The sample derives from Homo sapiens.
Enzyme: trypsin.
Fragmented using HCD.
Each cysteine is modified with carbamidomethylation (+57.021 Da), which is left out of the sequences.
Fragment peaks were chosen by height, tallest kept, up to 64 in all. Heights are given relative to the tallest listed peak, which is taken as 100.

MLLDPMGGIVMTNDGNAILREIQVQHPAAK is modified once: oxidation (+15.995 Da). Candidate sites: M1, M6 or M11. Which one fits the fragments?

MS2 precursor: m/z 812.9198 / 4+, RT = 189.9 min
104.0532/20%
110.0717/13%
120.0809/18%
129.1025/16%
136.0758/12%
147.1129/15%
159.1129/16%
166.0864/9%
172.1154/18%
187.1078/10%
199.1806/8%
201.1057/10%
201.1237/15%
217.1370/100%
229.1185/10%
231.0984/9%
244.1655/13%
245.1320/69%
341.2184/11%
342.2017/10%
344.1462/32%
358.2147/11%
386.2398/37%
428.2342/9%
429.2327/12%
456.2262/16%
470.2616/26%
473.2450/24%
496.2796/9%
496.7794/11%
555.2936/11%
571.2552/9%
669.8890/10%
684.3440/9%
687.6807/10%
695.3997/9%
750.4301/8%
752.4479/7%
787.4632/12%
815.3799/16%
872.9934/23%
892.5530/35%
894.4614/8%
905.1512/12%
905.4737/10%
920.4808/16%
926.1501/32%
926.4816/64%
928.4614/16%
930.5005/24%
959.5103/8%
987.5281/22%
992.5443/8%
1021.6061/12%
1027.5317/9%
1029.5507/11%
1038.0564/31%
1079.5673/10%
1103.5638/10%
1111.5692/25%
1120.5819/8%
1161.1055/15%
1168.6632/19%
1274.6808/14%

MLLDPMGGIVM[+15.9949]TNDGNAILREIQVQHPAAK, modified at M11. ion(s): b8 at 815.3799, b9 at 928.4614 and y20(2+) at 1111.5692 | fits: M11 | does not fit: M6. For b2 at 245.1320, y26(3+) at 926.1501 and y20(2+) at 1111.5692, M11 gives a match and placement on M1 gives none.

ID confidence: very strong
Fragment assignments: 217.14 a2, 245.13 b2, 926.48 y26(3+)+i, 386.24 y4, 926.15 y26(3+), 1038.06 y19(2+), 470.26 int. EIQV, 1111.57 y20(2+), 930.50 y17(2+), 473.25 b4, 872.99 y16(2+), 987.53 y18(2+), 104.05 Imm-M, 815.38 b8, 129.10 y1-18, 456.23 int. PMGGI, 928.46 b9, 1161.11 y21(2+), 147.11 y1, 201.12 y2-17, 1274.68 y24(2+), 110.07 Imm-H, 787.46 y14(2+), 555.29 int. PMGGIV, 358.21 b3, 1029.55 y19-17(2+), 341.22 int. IQV, 229.12 int. LD, 1079.57 y20-64(2+), 342.20 int. LLD, 695.40 y12(2+), 1027.53 b10, 750.43 y7